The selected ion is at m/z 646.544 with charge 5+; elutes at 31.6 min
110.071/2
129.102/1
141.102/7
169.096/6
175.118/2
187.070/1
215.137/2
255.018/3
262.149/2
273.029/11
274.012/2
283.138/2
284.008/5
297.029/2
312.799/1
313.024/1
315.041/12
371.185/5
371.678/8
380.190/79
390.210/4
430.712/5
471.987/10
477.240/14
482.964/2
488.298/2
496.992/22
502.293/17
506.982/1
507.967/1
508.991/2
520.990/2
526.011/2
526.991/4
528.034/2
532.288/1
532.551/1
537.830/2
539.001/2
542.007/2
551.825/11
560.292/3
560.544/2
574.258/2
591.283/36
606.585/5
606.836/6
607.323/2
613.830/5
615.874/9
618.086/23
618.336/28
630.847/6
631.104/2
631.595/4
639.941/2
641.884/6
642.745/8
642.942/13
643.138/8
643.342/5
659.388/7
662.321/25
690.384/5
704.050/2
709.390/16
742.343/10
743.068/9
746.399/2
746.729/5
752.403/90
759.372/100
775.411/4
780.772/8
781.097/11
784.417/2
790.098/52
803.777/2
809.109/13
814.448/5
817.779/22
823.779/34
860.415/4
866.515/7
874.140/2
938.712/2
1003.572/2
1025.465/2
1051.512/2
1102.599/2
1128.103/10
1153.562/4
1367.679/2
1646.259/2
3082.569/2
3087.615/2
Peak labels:
| m/z | ion |
|---|---|
| 175.118 | y1 |
| 262.149 | y2 |
| 390.210 | y3 |
| 477.240 | y4 |
| 591.283 | y5 |
| 662.321 | y6 |
| 759.372 | y7 |
| 380.190 | y7++ |
| 860.415 | y8 |
| 430.712 | y8++ |
| 866.515 | b8 |
| 1003.572 | b9 |
| 502.293 | b9++ |
| 551.825 | b10++ |
| 615.874 | b11++ |
| 659.388 | b12++ |
| 690.384 | b19+++ |
| 709.390 | b20+++ |
| 1128.103 | b21++ |
| 752.403 | b21+++ |
| 790.098 | b22+++ |
| 823.779 | b23+++ |
| 574.258 | y5-NH3 |
| 742.343 | y7-NH3 |
| 371.185 | y7-H2O++ |
| 371.678 | y7-NH3++ |
| 642.745 | parent-H2O^5 |
| 642.942 | parent-NH3^5 |
| 141.102 | internal PA-CO |
| 169.096 | internal PA |
| 187.070 | internal EG |
| 215.137 | internal LT |
| 283.138 | internal PAN |
| 110.071 | immonium H |
| 643.138 | parent-NH3^5 isotope |
| 643.342 | parent-NH3^5 2nd isotope |
Peptide: AAVLRNQIHVKSPPREGSQGELTPANSQSR selected as M+1
Reliability: good, 90%
Molecular formula: C135H227N47O45
Theoretical neutral mass: 3226.6919 Da
Intensity explained: 67%
Bond coverage: 16 of 29
Taxon: Homo sapiens
Neutral mass: 3227.684 Da (M+1 peak)

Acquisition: Sample origin: Homo sapiens. Proteins were proteolysed with trypsin. Peptide fragmentation: HCD.